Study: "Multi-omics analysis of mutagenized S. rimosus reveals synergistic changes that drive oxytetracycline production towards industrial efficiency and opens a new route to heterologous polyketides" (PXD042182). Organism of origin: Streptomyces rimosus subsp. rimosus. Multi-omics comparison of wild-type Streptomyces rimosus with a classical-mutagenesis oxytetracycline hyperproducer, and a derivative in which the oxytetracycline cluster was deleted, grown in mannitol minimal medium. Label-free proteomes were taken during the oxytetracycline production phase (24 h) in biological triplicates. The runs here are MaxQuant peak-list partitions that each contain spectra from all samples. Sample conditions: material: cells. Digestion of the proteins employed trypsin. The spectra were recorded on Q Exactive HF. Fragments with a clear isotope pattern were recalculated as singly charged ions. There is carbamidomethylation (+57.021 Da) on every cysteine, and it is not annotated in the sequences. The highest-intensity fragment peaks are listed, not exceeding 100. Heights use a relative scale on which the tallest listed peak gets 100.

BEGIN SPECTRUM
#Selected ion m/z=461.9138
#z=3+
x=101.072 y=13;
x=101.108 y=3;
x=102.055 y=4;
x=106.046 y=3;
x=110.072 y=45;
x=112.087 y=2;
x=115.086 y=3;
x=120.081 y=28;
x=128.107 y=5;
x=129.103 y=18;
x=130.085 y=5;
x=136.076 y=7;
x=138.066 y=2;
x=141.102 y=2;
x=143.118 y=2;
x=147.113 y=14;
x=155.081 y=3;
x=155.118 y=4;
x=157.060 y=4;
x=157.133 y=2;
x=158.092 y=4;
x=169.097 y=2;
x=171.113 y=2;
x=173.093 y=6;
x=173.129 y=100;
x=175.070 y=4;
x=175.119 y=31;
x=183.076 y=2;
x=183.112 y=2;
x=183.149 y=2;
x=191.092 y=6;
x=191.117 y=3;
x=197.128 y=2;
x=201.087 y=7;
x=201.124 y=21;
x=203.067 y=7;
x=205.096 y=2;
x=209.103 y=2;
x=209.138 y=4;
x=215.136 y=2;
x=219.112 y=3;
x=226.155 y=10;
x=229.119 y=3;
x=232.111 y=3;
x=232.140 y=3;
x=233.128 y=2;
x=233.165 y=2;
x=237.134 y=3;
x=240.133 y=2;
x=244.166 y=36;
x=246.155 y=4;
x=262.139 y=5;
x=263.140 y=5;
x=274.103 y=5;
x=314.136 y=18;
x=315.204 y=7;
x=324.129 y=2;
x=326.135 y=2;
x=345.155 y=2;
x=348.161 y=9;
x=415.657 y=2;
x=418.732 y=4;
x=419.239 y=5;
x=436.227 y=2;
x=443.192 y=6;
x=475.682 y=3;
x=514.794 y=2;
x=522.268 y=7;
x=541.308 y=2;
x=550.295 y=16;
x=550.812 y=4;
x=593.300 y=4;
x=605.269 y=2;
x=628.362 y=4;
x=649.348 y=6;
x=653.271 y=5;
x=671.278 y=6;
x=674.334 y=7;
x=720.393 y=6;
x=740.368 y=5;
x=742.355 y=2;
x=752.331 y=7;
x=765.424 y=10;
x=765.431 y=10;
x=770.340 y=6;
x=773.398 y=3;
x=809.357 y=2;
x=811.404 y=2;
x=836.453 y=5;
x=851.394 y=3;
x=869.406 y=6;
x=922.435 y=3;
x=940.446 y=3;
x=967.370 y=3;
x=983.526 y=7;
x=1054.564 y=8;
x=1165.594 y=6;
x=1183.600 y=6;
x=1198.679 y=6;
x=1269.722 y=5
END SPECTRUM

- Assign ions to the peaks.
    147.113 y1 +K
  244.166 y2 +P
  315.204 y3 +A
  628.362 y6 +DVV
  765.424 y7 +H
  836.453 y8 +A
  418.732 y8^2
  983.526 y9 +F
  1054.564 y10 +A
  1183.600 y11 +E
  201.124 b2 +TV
  129.103 y1-H2O
  130.085 y1-NH3
  226.155 y2-H2O
  1165.594 y11-H2O
  183.112 b2-H2O
  173.129 a2
  141.102 AP-CO internal
  143.118 VA-CO internal
  169.097 AP internal
  171.113 VA internal
  173.093 EA-CO internal
  183.076 EA-H2O internal
  191.117 AF-CO internal
  201.087 EA internal
  209.103 AH internal
  219.112 AF internal
  229.119 VE internal
  324.129 AHD internal
  101.108 immonium K
  102.055 immonium E
  110.072 immonium H
  120.081 immonium F

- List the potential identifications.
  - TVEAFAHDVVAPK (99%)

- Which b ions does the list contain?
  b2.

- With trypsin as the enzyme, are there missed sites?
  Zero.

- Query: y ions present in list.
  y1, y2, y3, y6, y7, y8, y9, y10 and y11.

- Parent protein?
  Acyl-CoA dehydrogenase (mmgC11, A0ABY3Z5Q7), residues 17 to 29.